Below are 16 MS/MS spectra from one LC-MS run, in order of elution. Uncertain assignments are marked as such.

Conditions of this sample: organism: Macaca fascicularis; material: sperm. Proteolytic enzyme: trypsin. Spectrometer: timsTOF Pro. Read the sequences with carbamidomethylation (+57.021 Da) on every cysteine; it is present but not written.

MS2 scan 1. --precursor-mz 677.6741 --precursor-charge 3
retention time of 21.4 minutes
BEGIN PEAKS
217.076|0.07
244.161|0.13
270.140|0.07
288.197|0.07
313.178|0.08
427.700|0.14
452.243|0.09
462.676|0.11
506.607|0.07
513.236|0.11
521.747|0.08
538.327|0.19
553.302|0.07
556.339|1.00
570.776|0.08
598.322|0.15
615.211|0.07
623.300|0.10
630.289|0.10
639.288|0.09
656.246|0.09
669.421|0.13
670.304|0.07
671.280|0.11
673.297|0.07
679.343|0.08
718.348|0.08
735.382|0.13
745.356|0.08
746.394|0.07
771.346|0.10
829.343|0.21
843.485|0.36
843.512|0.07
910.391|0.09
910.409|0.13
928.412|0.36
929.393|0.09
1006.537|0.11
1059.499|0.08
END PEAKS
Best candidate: VPVEESETGPYSSIPSKPK (0.90)
Chemical formula: C90H143N21O32 | Backbone bonds with an ion: 6 of 18
Fragment assignments: y2 at 244.161 | y5-H2O at 538.327 | y5 at 556.339 | b6-H2O at 623.300 | y6 at 669.421 | PVEESE internal at 671.280 | y8 at 843.485 | b9-H2O at 910.409 | b9 at 928.412 | y9 at 1006.537

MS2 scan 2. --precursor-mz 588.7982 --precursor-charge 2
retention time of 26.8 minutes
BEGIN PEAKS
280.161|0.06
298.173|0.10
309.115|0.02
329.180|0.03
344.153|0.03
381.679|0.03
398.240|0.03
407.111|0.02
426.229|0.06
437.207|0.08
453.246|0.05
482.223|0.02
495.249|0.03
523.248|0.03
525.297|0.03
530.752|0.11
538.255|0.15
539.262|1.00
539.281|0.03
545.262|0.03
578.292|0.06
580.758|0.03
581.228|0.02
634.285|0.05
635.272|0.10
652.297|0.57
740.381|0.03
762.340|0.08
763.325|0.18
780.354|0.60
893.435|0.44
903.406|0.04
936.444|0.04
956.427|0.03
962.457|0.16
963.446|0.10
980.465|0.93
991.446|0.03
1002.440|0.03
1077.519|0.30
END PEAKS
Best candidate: VPSLQNTFDR (0.99)
Chemical formula: C51H81N15O17 | Backbone bonds with an ion: 7 of 9
Fragment assignments: PSL-H2O internal at 280.161 | PSL internal at 298.173 | SLQ internal at 329.180 | QNT internal at 344.153 | y6-H2O 2+ at 381.679 | PSLQ internal at 426.229 | y3 at 437.207 | y8-NH3 2+ at 482.223 | b5 at 525.297 | y9-NH3 2+ at 530.752 | y4 at 538.255 | y9 2+ at 539.262 | y5-H2O at 634.285 | y5-NH3 at 635.272 | y5 at 652.297 | b7 at 740.381 | y6-H2O at 762.340 | y6-NH3 at 763.325 | y6 at 780.354 | y7 at 893.435 | y8-H2O at 962.457 | y8-NH3 at 963.446 | y8 at 980.465 | y9 at 1077.519

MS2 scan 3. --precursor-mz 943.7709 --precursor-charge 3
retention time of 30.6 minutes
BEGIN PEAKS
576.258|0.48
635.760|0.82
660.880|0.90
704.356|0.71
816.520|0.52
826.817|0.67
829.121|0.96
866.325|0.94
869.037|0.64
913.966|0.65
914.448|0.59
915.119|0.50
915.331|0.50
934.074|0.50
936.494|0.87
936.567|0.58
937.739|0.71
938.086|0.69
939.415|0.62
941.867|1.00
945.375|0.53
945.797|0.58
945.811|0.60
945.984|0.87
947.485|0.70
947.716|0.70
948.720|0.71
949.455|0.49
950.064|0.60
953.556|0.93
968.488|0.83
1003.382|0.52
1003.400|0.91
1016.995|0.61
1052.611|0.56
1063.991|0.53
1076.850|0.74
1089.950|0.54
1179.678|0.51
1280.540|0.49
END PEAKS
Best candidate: IRPISSIGQVQSYMEHHCNNSTDR (0.60)
Fragment assignments: y7 at 866.325 | b16 2+ at 913.966 | precursor-NH3 3+ at 938.086 | y8 at 1003.400 | b11 at 1179.678

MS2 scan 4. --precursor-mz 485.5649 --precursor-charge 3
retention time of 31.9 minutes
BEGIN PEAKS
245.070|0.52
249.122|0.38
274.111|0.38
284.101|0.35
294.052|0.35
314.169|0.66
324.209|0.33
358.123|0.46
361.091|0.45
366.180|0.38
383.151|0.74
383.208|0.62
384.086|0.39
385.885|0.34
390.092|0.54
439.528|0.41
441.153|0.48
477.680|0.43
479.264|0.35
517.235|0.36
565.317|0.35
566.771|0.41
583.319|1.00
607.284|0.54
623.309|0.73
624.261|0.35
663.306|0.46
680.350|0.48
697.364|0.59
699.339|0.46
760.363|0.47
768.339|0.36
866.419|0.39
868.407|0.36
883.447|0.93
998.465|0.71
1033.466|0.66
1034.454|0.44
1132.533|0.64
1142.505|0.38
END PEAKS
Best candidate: LEDVDWNSIAHR (0.90)
Chemical formula: C63H95N19O21 | Backbone bonds with an ion: 4 of 11
Fragment assignments: y3 at 383.208 | y4-NH3 at 479.264 | y5-H2O at 565.317 | y6-NH3 at 680.350 | y6 at 697.364 | y7-NH3 at 866.419 | y7 at 883.447 | y8 at 998.465

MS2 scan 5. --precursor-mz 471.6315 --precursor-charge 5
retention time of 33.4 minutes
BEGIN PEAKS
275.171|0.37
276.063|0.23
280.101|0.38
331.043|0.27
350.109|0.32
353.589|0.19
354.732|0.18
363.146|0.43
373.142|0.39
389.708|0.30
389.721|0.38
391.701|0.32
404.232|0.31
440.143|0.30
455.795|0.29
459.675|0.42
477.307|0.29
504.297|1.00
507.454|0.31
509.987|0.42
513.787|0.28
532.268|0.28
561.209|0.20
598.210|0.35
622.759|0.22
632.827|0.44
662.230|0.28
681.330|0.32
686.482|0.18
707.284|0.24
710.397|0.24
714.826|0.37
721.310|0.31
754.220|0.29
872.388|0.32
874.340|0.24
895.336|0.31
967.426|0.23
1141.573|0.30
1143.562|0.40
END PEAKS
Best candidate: IRPHIFFDDHM(ox)FHIEGAQK (0.80); IRPHLFFDDHM(ox)FHIEGAQK (0.05)
Mass alone cannot separate the I and L versions.
Fragment assignments, assuming the first: y2 at 275.171 | b4 at 504.297 | b8 2+ at 513.787 | y5 at 532.268 | b9 at 1141.573

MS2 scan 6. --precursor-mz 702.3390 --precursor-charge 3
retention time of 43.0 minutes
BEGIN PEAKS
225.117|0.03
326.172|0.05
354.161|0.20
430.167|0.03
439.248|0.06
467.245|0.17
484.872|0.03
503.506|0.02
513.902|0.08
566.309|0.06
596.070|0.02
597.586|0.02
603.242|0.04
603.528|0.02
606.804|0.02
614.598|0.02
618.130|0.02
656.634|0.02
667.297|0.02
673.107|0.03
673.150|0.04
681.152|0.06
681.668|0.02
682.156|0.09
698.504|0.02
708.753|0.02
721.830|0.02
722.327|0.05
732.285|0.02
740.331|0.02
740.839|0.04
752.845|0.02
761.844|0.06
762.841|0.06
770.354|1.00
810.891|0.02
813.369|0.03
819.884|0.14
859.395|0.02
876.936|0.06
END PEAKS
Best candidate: (pyro)-QLELVPTENERPIHMCR (0.90)
Chemical formula: C89H145N27O28S2 | Backbone bonds with an ion: 7 of 16
Fragment assignments: b2 at 225.117 | a3 at 326.172 | b3 at 354.161 | a4 at 439.248 | b4 at 467.245 | b5 at 566.309 | y4 at 603.242 | y11 2+ at 721.830 | y12-NH3 2+ at 761.844 | y12 2+ at 770.354 | y13-H2O 2+ at 810.891 | y6 at 813.369 | y13 2+ at 819.884 | b15-H2O 2+ at 876.936

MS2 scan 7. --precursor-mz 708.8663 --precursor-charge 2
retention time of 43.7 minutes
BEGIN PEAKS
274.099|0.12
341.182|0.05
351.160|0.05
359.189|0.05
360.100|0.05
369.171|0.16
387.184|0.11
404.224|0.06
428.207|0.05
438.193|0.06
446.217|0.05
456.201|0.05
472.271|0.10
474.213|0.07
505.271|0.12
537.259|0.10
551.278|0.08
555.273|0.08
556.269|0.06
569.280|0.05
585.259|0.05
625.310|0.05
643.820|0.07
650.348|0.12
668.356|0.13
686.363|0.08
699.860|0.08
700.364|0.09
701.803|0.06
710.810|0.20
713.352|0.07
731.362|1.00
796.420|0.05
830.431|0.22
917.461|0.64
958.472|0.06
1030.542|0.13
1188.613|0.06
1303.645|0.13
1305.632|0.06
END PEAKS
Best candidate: IDGTISVPETWAK (0.99)
Chemical formula: C64H101N15O21 | Backbone bonds with an ion: 8 of 12
Fragment assignments: DGT internal at 274.099 | a4 at 359.189 | b4-H2O at 369.171 | b4 at 387.184 | y3 at 404.224 | y4 at 505.271 | b6-H2O at 569.280 | PETWA internal at 585.259 | b7-H2O at 668.356 | b7 at 686.363 | precursor-H2O 2+ at 699.860 | precursor-H2O 2+ 13C at 700.364 | y6-H2O at 713.352 | y6 at 731.362 | y7 at 830.431 | y8 at 917.461 | y9 at 1030.542 | y11 at 1188.613 | y12 at 1303.645

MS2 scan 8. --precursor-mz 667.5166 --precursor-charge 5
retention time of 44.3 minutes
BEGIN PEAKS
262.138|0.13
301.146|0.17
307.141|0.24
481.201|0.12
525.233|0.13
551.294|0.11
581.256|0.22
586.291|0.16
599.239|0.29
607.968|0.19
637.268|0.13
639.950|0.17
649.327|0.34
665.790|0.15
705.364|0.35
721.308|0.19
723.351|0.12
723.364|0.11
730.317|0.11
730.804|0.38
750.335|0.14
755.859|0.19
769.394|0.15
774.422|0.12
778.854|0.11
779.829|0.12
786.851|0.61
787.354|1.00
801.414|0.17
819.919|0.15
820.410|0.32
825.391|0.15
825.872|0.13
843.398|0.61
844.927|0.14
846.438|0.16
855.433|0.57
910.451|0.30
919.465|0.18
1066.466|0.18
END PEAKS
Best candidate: LNQPVTHVDQSSDNIIIETLNHEHYECK (0.60)
Fragment assignments: y2 at 307.141 | y4 at 599.239 | PVTHVD internal at 649.327 | y10 2+ at 665.790 | y11-H2O 2+ at 721.308 | y11 2+ at 730.317 | y12 2+ at 786.851 | y12 2+ 13C at 787.354 | y13 2+ at 843.398

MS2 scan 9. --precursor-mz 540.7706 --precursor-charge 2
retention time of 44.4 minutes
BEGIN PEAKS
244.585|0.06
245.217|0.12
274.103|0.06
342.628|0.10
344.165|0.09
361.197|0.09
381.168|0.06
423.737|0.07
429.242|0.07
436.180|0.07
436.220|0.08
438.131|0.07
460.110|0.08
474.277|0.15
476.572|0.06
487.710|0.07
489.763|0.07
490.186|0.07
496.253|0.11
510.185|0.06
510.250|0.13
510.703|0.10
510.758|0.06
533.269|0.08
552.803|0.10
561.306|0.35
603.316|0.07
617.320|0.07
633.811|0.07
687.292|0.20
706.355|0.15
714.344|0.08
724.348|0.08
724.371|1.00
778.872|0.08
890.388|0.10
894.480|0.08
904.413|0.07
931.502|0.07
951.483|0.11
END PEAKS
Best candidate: EGGIYSLWR (0.99)
Chemical formula: C50H73N13O14 | Backbone bonds with an ion: 6 of 8
Fragment assignments: y2-NH3 at 344.165 | y2 at 361.197 | y3 at 474.277 | y4 at 561.306 | y5-H2O at 706.355 | y5 at 724.371 | y7 at 894.480 | y8 at 951.483

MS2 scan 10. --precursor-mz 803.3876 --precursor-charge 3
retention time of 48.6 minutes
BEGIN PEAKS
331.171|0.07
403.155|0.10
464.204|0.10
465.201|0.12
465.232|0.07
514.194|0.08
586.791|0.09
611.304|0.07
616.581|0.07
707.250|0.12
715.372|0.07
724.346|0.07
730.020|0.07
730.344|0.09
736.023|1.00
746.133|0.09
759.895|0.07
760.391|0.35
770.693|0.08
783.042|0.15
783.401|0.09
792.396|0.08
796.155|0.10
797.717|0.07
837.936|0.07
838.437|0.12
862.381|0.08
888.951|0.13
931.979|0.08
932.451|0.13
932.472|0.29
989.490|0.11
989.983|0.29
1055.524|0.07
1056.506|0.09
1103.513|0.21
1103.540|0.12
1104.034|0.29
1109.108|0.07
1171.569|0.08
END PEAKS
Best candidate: TTPMDSTGVPHILEHTVLCGSR (0.90)
Chemical formula: C101H166N30O34S2 | Backbone bonds with an ion: 8 of 21
Fragment assignments: y8 2+ at 465.232 | y20 3+ at 736.023 | y13 2+ at 759.895 | y7 at 792.396 | precursor-NH3 3+ at 797.717 | y15 2+ at 837.936 | y15 2+ 13C at 838.437 | y17 2+ at 931.979 | y18 2+ at 989.490 | y20 2+ at 1103.540 | y20 2+ 13C at 1104.034 | y10 at 1171.569

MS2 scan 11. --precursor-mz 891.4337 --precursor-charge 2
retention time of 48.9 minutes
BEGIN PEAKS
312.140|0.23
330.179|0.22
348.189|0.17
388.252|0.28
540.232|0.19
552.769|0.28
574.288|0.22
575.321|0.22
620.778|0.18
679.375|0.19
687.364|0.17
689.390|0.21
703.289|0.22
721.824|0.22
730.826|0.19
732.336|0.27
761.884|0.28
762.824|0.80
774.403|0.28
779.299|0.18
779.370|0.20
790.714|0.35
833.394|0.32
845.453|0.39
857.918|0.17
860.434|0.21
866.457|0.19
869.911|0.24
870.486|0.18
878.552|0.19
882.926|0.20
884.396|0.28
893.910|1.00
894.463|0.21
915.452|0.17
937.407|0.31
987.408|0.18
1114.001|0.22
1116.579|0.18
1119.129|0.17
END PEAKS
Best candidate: NLLYAACMAGQSDVIR (0.60)
Fragment assignments: b5 at 575.321 | y7 at 774.403 | y8 at 845.453 | precursor-NH3 2+ at 882.926

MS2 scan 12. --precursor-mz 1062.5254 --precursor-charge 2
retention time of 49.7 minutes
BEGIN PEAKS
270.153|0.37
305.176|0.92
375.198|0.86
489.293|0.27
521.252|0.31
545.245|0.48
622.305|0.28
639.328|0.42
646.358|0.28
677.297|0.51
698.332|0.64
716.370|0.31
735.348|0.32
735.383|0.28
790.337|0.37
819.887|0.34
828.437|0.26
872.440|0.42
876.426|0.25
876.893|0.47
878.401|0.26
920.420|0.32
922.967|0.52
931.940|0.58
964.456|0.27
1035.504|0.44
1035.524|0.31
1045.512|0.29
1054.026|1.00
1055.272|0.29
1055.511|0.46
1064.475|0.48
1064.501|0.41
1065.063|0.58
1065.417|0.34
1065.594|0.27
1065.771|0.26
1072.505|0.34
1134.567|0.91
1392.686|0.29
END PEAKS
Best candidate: NFIIGTSDAAVYHLTTDGTK (0.90)
Chemical formula: C94H146N24O32 | Backbone bonds with an ion: 9 of 19
Fragment assignments: y3 at 305.176 | b3 at 375.198 | y5 at 521.252 | y6 at 622.305 | b6 at 646.358 | y7 at 735.383 | y8 at 872.440 | y18-H2O 2+ at 922.967 | y9 at 1035.504 | precursor-NH3 2+ at 1054.026 | y10 at 1134.567

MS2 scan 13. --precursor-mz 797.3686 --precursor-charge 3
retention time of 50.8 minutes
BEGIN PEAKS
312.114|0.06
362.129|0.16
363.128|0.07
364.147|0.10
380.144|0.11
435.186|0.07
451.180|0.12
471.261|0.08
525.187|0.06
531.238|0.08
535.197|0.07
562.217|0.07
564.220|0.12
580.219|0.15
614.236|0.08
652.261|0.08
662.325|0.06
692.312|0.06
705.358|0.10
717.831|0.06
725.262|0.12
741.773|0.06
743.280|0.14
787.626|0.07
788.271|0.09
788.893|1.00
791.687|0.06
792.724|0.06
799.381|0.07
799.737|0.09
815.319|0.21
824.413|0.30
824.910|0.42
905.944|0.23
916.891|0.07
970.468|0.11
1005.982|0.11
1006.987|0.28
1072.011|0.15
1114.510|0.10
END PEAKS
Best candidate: YSEAEYAPPIYIAEMEKEEK (0.90)
Chemical formula: C108H160N22O37S | Backbone bonds with an ion: 6 of 19
Fragment assignments: b3-H2O at 362.129 | AEY internal at 364.147 | b3 at 380.144 | AEYA internal at 435.186 | b4 at 451.180 | b5-H2O at 562.217 | b5 at 580.219 | y5 at 662.325 | b6-H2O at 725.262 | b6 at 743.280 | y13 2+ at 788.893 | precursor-NH3 3+ at 791.687 | y14 2+ at 824.413 | y14 2+ 13C at 824.910 | y15 2+ at 905.944 | y16 2+ at 970.468 | y17 2+ at 1005.982

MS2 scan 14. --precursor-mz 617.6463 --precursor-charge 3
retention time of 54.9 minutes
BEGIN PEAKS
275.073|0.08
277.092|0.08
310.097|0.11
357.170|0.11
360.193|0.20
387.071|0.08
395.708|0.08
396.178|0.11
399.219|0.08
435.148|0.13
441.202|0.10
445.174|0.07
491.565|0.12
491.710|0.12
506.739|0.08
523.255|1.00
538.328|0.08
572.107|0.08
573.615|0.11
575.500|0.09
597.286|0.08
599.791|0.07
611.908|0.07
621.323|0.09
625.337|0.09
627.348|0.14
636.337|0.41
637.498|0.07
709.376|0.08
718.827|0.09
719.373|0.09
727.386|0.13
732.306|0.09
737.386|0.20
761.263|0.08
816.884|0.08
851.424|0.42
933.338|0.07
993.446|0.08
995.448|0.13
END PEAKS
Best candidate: VGLIENTLCNTLYGQR (0.90)
Chemical formula: C79H131N23O26S | Backbone bonds with an ion: 6 of 15
Fragment assignments: IEN internal at 357.170 | y3 at 360.193 | y4 at 523.255 | y5 at 636.337 | b7-H2O at 709.376 | y6-H2O at 719.373 | b7 at 727.386 | y6 at 737.386 | y7 at 851.424 | y8-H2O at 993.446

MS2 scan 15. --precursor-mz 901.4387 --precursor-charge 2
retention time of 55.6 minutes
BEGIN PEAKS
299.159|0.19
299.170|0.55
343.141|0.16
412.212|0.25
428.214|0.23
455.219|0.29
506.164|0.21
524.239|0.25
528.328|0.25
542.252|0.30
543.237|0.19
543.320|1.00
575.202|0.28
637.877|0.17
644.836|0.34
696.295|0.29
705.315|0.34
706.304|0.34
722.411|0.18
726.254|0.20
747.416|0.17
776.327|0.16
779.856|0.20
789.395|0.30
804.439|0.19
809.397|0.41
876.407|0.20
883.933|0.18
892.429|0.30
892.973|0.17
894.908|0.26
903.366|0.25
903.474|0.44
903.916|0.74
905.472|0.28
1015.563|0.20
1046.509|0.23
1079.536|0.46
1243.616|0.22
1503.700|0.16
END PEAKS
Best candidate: NAISSSYSSTGGFPWLK (0.90)
Chemical formula: C82H120N20O26 | Backbone bonds with an ion: 6 of 16
Fragment assignments: b3 at 299.170 | b5-H2O at 455.219 | b6-H2O at 542.252 | b6-NH3 at 543.237 | y4 at 543.320 | b7-H2O at 705.315 | b7-NH3 at 706.304 | y6 at 747.416 | y7 at 804.439 | precursor-H2O 2+ at 892.429 | y8 at 905.472 | y10 at 1079.536 | y14 at 1503.700

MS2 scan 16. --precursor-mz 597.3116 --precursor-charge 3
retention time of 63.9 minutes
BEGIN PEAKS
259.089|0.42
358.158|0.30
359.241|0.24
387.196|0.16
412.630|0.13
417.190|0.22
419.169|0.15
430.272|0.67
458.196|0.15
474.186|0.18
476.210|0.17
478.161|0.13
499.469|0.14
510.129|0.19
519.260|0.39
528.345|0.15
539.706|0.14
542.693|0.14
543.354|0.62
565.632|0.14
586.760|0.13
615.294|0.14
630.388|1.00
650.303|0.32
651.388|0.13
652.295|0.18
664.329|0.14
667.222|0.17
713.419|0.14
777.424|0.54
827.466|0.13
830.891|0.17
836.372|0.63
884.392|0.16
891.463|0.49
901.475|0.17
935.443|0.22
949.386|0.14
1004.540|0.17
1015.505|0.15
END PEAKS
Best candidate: LVSEVEELNM(ox)SLAALR (0.90)
Chemical formula: C76H132N20O27S | Backbone bonds with an ion: 7 of 15
Fragment assignments: EVE internal at 358.158 | y3 at 359.241 | y4 at 430.272 | y5 at 543.354 | y6 at 630.388 | y7-CH4SO at 713.419 | y7 at 777.424 | y8-CH4SO at 827.466 | y8 at 891.463 | y9 at 1004.540